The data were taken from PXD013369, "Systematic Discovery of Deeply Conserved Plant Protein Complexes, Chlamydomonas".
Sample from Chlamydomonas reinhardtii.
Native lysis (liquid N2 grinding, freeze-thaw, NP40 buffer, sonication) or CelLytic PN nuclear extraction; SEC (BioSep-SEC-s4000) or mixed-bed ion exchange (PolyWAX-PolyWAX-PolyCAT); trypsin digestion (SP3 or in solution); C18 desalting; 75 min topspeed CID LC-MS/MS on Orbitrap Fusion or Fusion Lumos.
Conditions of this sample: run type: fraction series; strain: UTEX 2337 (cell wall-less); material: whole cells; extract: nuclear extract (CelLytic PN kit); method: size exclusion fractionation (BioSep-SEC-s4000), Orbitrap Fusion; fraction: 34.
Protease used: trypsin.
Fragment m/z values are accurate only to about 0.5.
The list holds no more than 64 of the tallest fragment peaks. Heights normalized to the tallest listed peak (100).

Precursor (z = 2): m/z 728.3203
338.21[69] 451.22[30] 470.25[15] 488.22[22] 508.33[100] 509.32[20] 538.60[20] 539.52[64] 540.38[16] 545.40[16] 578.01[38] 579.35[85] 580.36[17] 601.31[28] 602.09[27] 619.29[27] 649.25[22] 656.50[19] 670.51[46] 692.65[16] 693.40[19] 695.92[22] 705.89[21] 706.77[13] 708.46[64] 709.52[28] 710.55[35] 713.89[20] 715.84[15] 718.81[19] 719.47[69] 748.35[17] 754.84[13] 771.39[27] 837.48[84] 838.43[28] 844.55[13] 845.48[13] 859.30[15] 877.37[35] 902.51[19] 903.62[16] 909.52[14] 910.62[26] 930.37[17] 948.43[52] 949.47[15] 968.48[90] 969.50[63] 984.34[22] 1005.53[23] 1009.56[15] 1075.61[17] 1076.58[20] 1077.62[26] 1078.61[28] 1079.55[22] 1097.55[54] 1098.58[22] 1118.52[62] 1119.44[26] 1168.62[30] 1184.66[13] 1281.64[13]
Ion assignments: 508.33 -> y4, 968.48 -> y8, 579.35 -> y5, 837.48 -> y7, 338.21 -> y2, 719.47 -> p-18^2+, 708.46 -> y6, 969.50 -> y8 iso1, 1118.52 -> b11, 1097.55 -> y9, 948.43 -> b9, 877.37 -> b8, 1168.62 -> y10, 451.22 -> y3, 838.43 -> y7 iso1, 709.52 -> y6 iso1, 601.31 -> b6-18, 619.29 -> b6, 1119.44 -> b11 iso1, 1005.53 -> b10, 1098.58 -> y9 iso1, 488.22 -> b5, 509.32 -> y4 iso1, 580.36 -> y5 iso1, 748.35 -> b7, 930.37 -> b9-18, 949.47 -> b9 iso1, 470.25 -> b5-18, 859.30 -> b8-18, 1281.64 -> b12
Sequence: ASEAEMEEAGIYR 99%
Backbone bonds with an ion: 10 of 12 | Protein's organism: Chlamydomonas reinhardtii | Observed mass: 1454.626 Da | Residues the ladder does not order: A1-E3